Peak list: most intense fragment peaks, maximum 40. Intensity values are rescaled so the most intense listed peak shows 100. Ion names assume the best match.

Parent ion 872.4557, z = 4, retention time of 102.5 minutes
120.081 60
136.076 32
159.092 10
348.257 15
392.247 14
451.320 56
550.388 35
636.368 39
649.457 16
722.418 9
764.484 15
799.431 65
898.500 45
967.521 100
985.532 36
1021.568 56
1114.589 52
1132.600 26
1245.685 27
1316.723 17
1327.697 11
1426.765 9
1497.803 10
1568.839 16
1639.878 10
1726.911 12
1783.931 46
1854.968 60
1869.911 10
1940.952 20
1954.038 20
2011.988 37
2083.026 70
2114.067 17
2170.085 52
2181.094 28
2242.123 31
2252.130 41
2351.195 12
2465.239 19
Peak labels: -
Sequences that fit: none found

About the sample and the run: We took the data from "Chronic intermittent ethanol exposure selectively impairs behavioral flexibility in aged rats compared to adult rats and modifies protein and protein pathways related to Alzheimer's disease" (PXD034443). The sample analysed here came from Rattus norvegicus. The sample: material: hippocampus; time: aged (70 weeks old at start); tmt mix: ethanol gavage and water gavage rats; fraction: 22. Digestion was done with trypsin. Source instrument: Q Exactive HF.